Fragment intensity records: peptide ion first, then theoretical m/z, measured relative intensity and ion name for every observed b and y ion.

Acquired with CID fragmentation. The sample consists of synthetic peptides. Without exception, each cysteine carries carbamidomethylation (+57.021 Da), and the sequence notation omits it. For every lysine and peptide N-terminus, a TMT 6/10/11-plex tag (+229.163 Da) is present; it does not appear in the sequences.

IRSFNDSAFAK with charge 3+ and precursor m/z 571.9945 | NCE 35
(250.181, 2.0%) [b2++]
(293.697, 2.0%) [b3++]
(297.694, 1.0%) [y3++]
(343.254, 1.0%) [b1]
(376.276, 19.0%) [y1]
(424.253, 4.0%) [b5++]
(447.313, 32.0%) [y2]
(481.766, 100.0%) [b6++]
(499.355, 2.0%) [b2]
(525.282, 22.0%) [b7++]
(560.801, 9.0%) [b8++]
(594.381, 25.0%) [y3]
(634.335, 11.0%) [b9++]
(665.418, 10.0%) [y4]
(669.854, 7.0%) [b10++]
(686.365, 1.0%) [y10++]
(733.456, 1.0%) [b4]
(752.450, 57.0%) [y5]
(847.499, 1.0%) [b5]
(867.477, 1.0%) [y6]
(962.526, 3.0%) [b6]
(1049.558, 1.0%) [b7]
(1120.595, 4.0%) [b8]

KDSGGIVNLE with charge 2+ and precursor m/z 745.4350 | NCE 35
(508.811, 15.0%) [b6++]
(558.345, 19.0%) [b7++]
(587.428, 2.0%) [b1]
(615.366, 100.0%) [b8++]
(671.908, 56.0%) [b9++]
(701.383, 1.0%) [y7]
(702.455, 14.0%) [b2]
(788.415, 3.0%) [y8]
(789.487, 2.0%) [b3]
(903.530, 2.0%) [b5]
(1016.614, 7.0%) [b6]
(1115.682, 9.0%) [b7]
(1229.725, 1.0%) [b8]

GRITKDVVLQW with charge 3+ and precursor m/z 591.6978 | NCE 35
(205.097, 4.2%) [y1]
(329.216, 2.8%) [b4++]
(333.156, 4.2%) [y2]
(443.293, 12.7%) [b2]
(446.240, 2.8%) [y3]
(507.845, 2.8%) [b5++]
(565.358, 100.0%) [b6++]
(614.893, 9.9%) [b7++]
(644.377, 5.6%) [y5]
(657.424, 2.8%) [b4]
(664.427, 24.0%) [b8++]
(720.969, 57.7%) [b9++]
(784.998, 81.7%) [b10++]

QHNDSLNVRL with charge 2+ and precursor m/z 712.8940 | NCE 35
(288.203, 2.0%) [y2]
(358.229, 22.4%) [b1]
(387.271, 2.0%) [y3]
(406.198, 4.1%) [b5++]
(495.288, 12.2%) [b2]
(501.314, 4.1%) [y4]
(519.762, 26.5%) [b7++]
(534.283, 8.2%) [y9++]
(569.296, 14.3%) [b8++]
(609.331, 10.2%) [b3]
(614.398, 4.1%) [y5]
(647.347, 63.3%) [b9++]
(701.430, 100.0%) [y6]
(724.358, 97.9%) [b4]
(811.390, 2.0%) [b5]
(816.457, 6.1%) [y7]
(924.474, 8.2%) [b6]
(930.500, 12.2%) [y8]
(1038.517, 6.1%) [b7]
(1067.559, 28.6%) [y9]
(1137.585, 4.1%) [b8]

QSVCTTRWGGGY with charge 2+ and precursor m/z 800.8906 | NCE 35
(239.103, 3.2%) [y2]
(296.124, 1.6%) [y3]
(353.146, 3.2%) [y4]
(358.229, 56.4%) [b1]
(445.261, 35.5%) [b2]
(529.230, 1.6%) [y9++]
(531.782, 62.9%) [b7++]
(539.225, 12.9%) [y5]
(544.329, 37.1%) [b3]
(578.764, 1.6%) [y10++]
(622.280, 1.6%) [y11++]
(624.821, 24.2%) [b8++]
(653.332, 17.7%) [b9++]
(681.843, 19.4%) [b10++]
(695.326, 19.4%) [y6]
(704.360, 43.6%) [b4]
(710.354, 48.4%) [b11++]
(805.408, 11.3%) [b5]
(897.421, 27.4%) [y8]
(906.455, 21.0%) [b6]
(1057.452, 70.9%) [y9]
(1062.556, 16.1%) [b7]
(1156.520, 27.4%) [y10]
(1243.552, 100.0%) [y11]
(1248.636, 1.6%) [b8]

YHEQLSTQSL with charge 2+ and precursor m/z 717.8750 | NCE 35
(450.742, 1.0%) [b5++]
(530.292, 16.0%) [b2]
(544.782, 20.0%) [b7++]
(608.812, 63.0%) [b8++]
(648.356, 6.0%) [y6]
(652.328, 100.0%) [b9++]
(659.335, 21.0%) [b3]
(776.415, 5.0%) [y7]
(787.394, 34.0%) [b4]
(900.478, 85.0%) [b5]
(905.457, 3.0%) [y8]
(987.510, 38.0%) [b6]
(1042.516, 3.0%) [y9]
(1088.557, 24.0%) [b7]
(1216.616, 3.0%) [b8]

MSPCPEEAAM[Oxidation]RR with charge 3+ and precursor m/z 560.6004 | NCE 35
(310.668, 33.3%) [y5++]
(375.190, 66.7%) [y6++]
(448.243, 66.7%) [b2]
(705.326, 100.0%) [b4]
(753.341, 33.3%) [b11++]
(931.422, 33.3%) [b6]

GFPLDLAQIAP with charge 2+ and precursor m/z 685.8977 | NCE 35
(428.250, 100.0%) [y4]
(612.372, 50.0%) [y6]
(644.397, 100.0%) [b4]
(943.545, 50.0%) [b7]
(1071.604, 100.0%) [b8]
(1184.688, 100.0%) [b9]